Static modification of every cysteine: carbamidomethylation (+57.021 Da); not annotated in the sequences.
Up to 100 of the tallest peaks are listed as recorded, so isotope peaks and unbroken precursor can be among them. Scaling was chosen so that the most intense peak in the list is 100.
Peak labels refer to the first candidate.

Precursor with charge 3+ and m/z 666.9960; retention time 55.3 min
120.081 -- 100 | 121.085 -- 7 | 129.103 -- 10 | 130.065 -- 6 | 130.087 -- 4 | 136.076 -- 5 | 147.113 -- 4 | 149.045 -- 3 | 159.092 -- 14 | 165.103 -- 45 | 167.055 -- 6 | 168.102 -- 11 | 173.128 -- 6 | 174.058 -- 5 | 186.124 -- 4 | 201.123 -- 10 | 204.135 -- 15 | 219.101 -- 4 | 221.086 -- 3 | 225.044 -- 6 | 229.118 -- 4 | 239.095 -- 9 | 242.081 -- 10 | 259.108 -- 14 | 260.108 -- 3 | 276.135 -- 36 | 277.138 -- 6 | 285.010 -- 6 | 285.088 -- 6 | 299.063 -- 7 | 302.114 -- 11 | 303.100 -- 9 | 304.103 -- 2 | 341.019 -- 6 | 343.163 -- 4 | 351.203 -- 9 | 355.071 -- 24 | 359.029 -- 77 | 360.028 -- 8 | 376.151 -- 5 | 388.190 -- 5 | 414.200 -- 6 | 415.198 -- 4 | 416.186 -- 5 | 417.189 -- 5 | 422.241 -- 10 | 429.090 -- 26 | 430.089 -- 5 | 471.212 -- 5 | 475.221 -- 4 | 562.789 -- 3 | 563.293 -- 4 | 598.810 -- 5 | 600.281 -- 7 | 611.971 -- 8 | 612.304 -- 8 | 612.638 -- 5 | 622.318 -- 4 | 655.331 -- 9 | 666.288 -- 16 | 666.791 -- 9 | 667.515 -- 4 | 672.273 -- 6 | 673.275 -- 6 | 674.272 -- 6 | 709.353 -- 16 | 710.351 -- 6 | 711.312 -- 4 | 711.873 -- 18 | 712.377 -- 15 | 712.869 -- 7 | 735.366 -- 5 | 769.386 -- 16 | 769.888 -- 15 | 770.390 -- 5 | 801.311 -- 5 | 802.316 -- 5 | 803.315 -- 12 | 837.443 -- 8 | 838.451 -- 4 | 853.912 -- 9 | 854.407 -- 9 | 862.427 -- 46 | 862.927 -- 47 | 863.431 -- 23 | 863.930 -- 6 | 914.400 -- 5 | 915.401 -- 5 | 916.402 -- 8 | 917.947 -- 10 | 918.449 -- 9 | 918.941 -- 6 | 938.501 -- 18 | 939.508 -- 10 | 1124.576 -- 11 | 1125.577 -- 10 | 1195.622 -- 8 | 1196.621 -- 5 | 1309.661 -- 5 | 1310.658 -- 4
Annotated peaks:
ion	m/z
y1 +K	147.11
y2 +G	204.14
y3 +F	351.20
y4 +A	422.24
y6 +AE	622.32
y7 +S	709.35
y8 +K	837.44
y9 +T	938.50
y10 +W	1124.58
y10^2	562.79
y11 +A	1195.62
y12 +N	1309.66
y12^2	655.33
y13^2 +L	711.87
y14^2 +D	769.39
y15^2 +W	862.43
b2 +FQ	276.14
y1-H2O	129.10
y1-NH3	130.09
y2-H2O	186.12
y15-NH3^2	853.91
b2-NH3	259.11
int. DL-CO	201.12
int. DL	229.12
int. WD	302.11
int. DLN	343.16
int. DLNA	414.20
int. WDL	415.20
F immonium	120.08
W immonium	159.09
F immonium isotope	121.09
b2 isotope	277.14
y10^2 isotope	563.29
y7 isotope	710.35
y13^2 isotope	712.38
y14^2 isotope	769.89
y14^2 2nd isotope	770.39
y8 isotope	838.45
y15-NH3^2 isotope	854.41
y15^2 isotope	862.93
y15^2 2nd isotope	863.43
y15^2 3rd isotope	863.93
y9 isotope	939.51
y10 isotope	1125.58
y11 isotope	1196.62
y12 isotope	1310.66
Proposed peptide: FQWDLNAWTKSAEAFGK (very high)
Formula: C94H131N23O26
Calculated monoisotopic mass: 1997.9636 Da
Explained intensity: 55%
Backbone bonds with an ion: 14 of 16
Protein match: Transcription intermediary factor 1-beta (TRIM28, Q13263)
Order taken from the database: F1-Q2, A12-E13

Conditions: Biological source: Homo sapiens. Peptides were generated by digestion with trypsin. Tandem mass spectra were obtained by HCD.